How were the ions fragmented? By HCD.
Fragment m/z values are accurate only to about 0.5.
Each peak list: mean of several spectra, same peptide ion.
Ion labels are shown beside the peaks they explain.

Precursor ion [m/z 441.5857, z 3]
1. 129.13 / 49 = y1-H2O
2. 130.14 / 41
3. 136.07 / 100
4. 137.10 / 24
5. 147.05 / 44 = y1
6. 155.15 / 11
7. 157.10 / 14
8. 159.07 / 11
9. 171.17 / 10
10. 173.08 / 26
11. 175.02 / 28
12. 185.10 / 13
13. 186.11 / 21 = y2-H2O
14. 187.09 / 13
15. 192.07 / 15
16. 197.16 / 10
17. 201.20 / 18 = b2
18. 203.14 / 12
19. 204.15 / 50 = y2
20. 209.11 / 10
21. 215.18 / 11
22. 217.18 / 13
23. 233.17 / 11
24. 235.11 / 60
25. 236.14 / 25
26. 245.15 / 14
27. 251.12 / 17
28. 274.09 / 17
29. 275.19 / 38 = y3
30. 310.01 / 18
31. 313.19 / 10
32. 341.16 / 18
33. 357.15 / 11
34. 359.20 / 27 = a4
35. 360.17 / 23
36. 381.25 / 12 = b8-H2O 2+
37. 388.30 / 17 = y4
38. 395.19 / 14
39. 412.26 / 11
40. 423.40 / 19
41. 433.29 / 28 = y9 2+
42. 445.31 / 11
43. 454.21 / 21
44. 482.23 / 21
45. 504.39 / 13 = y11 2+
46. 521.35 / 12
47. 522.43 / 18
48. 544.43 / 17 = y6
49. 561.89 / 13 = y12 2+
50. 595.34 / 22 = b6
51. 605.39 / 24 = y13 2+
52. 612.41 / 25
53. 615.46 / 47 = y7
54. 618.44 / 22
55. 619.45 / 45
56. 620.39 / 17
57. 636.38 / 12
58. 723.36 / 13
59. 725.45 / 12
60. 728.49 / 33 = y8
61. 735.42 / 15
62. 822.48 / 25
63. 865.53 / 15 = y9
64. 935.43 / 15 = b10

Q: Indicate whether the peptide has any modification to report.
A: None.

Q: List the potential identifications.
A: LSDAAHLAGVLAGK, 99%

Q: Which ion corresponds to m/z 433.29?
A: The peak at m/z 433.29 is the ion y9 2+, which here means the last 9 residues (HLAGVLAGK), charge 2+.

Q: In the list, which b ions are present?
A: b2, b6 and b10.

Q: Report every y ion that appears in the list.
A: y1, y2, y3, y4, y6, y7, y8, y9, y11, y12 and y13.